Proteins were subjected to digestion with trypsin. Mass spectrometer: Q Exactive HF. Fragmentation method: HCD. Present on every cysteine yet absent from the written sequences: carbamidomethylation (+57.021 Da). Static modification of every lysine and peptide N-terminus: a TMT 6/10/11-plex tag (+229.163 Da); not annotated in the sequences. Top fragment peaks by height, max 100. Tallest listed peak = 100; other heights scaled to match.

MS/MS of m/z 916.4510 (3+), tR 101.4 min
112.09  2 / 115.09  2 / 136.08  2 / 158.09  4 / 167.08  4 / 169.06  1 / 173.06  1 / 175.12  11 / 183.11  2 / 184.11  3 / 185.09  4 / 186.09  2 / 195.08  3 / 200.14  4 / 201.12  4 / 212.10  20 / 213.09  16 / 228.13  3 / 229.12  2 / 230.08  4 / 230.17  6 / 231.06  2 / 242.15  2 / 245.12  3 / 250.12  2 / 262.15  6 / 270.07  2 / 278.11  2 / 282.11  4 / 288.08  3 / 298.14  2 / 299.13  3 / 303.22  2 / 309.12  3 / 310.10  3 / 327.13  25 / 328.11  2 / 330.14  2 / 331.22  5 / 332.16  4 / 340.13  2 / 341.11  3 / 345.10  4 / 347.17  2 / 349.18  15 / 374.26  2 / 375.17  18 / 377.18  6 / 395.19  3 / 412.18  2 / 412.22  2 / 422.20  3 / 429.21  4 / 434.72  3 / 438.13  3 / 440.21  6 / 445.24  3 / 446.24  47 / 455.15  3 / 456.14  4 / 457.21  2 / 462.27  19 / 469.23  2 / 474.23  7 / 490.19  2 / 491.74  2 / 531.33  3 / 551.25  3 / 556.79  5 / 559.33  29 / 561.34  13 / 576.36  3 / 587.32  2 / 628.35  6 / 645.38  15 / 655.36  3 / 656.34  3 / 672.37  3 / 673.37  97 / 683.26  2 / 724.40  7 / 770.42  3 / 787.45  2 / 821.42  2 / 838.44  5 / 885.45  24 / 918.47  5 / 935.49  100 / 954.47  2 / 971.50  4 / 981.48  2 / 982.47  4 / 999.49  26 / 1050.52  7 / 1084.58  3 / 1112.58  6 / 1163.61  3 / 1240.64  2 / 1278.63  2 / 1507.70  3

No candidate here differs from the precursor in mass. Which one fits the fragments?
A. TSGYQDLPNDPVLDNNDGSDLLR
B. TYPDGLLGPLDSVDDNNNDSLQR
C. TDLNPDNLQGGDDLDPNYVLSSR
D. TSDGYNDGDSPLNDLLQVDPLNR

C, TDLNPDNLQGGDDLDPNYVLSSR. Match counts for b and y ions: 2 for A, 2 for B, 21 for C and 2 for D.

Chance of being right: 0.99
Peaks accounted for: 112.09 = immonium R-NH3, 136.08 = immonium Y, 158.09 = y1-NH3, 173.06 = GD internal, 175.12 = y1, 183.11 = LS-H2O internal, 184.11 = NP-CO internal, 185.09 = PD-CO internal, 186.09 = QG internal, 200.14 = LN-CO internal, 201.12 = LS internal, 212.10 = NP internal, 213.09 = PD internal, 228.13 = LN internal, 229.12 = DL internal, 230.08 = DN internal, 230.17 = cleaved tag, 231.06 = DD internal, 242.15 = LQ internal, 245.12 = y2-NH3, 250.12 = NY-CO internal, 262.15 = y2, 278.11 = NY internal, 288.08 = GDD internal, 303.22 = a1, 327.13 = NPD internal, 331.22 = b1, 332.16 = y3-NH3, 345.10 = GGDD internal, 349.18 = y3, 375.17 = PNY internal, 377.18 = NYV internal, 440.21 = DLNP internal, 445.24 = y4-NH3, 446.24 = b2, 462.27 = y4, 474.23 = PNYV internal, 490.19 = DPNY internal, 531.33 = a3, 559.33 = b3, 561.34 = y5, 587.32 = PNYVL internal, 645.38 = a4, 655.36 = b4-H2O, 656.34 = b4-NH3, 673.37 = b4, 724.40 = y6, 770.42 = b5, 821.42 = y7-NH3, 838.44 = y7, 885.45 = b6, 918.47 = y8-NH3, 935.49 = y8, 971.50 = a7, 981.48 = b7-H2O, 982.47 = b7-NH3, 999.49 = b7, 1050.52 = y9, 1084.58 = a8, 1112.58 = b8, 1163.61 = y10, 1240.64 = b9, 1278.63 = y11, 1507.70 = y14